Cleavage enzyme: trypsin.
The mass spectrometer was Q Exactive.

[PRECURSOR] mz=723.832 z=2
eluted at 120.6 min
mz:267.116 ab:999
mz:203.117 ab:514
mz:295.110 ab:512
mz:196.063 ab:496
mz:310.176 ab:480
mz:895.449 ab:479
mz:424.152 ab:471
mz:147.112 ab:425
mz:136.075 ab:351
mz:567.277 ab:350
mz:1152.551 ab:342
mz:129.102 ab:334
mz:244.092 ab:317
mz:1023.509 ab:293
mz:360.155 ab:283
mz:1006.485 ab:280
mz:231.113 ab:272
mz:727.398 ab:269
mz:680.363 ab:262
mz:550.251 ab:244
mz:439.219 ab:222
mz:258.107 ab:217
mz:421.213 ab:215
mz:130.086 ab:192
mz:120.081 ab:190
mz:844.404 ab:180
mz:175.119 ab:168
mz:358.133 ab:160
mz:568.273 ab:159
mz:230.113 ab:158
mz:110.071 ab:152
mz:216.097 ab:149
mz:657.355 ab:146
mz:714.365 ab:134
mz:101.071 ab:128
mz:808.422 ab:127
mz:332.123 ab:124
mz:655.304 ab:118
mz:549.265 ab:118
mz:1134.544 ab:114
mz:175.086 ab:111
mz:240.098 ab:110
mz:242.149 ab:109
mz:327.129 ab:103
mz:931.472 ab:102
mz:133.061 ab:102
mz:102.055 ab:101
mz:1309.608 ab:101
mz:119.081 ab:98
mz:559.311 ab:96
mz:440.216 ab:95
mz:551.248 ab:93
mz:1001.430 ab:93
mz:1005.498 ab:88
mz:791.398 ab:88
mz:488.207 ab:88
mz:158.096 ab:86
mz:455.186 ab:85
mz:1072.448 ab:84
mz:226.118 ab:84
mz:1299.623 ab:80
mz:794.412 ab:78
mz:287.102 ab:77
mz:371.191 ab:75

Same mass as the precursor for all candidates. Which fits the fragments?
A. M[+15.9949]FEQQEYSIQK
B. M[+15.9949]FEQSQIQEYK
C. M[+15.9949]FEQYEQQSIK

B, i.e. M[+15.9949]FEQSQIQEYK. Looking at matched b and y ions, we get 7 for A, 12 for B and 7 for C.

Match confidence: very high, 99%
Fragment annotation: y1 = 147.112; y2 = 310.176; y3 = 439.219; y4 = 567.277; y5 = 680.363; y6 = 808.422; y7 = 895.449; y8 = 1023.509; y9 = 1152.551; y10 = 1299.623; b2 = 295.110; b3 = 424.152; y1-H2O = 129.102; y1-NH3 = 130.086; y4-H2O = 549.265; y4-NH3 = 550.251; y6-NH3 = 791.398; y8-H2O = 1005.498; y8-NH3 = 1006.485; y9-H2O = 1134.544; b2-CH4SO = 231.113; b3-CH4SO = 360.155; a2 = 267.116; int. QS = 216.097; int. EQ-CO = 230.113; int. EQ-H2O = 240.098; int. QI = 242.149; int. EQ = 258.107; int. IQE = 371.191; imm(Q) = 101.071; imm(E) = 102.055; imm(F) = 120.081; imm(Y) = 136.075